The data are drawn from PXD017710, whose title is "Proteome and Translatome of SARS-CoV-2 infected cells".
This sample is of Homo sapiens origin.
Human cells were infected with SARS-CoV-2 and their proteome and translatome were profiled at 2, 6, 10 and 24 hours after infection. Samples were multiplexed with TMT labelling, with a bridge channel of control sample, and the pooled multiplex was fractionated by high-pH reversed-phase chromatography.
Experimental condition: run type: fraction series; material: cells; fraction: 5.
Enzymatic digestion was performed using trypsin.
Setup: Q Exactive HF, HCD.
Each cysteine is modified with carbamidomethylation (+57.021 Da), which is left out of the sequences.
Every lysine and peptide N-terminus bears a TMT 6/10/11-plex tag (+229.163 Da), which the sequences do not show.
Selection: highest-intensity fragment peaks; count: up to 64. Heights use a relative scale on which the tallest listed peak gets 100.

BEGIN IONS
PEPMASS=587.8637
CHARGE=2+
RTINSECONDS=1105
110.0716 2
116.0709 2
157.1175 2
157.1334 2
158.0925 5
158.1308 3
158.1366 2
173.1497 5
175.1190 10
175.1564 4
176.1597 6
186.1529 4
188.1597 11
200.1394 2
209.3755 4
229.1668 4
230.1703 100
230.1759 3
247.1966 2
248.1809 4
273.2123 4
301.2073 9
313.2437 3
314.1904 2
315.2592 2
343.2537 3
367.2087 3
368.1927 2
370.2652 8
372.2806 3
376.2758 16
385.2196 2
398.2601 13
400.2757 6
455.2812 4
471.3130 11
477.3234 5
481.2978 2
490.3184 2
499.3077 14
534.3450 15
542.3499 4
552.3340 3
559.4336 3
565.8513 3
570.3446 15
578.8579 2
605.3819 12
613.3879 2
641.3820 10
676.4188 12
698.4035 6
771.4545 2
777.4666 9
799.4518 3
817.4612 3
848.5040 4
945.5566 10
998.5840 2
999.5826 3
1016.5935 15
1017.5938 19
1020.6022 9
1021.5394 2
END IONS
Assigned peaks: y1 +K 376.2758 | y2 +T 477.3234 | y3 +G 534.3450 | y4 +A 605.3819 | y5 +A 676.4188 | y6 +T 777.4666 | y7 +A 848.5040 | b2 +PA 398.2601 | b3 +T 499.3077 | b4 +A 570.3446 | b5 +A 641.3820 | b6 +G 698.4035 | b7 +T 799.4518 | b3-H2O 481.2978 | b4-H2O 552.3340 | a2 370.2652 | a3 471.3130 | a4 542.3499 | a5 613.3879 | a7 771.4545 | precursor-H2O(2+) 578.8579 | intact tag 230.1703
Best hit: PATAAGTK
Reliability: 99%
Modifications: only the fixed ones
Formula: C46[13C]8H93N11[15N]2O15
Explained intensity: 59%
Bond coverage: 7 of 7
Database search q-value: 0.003
Source protein: Histone H1.3 (H1-3, P16402)
Protein positions: 162-169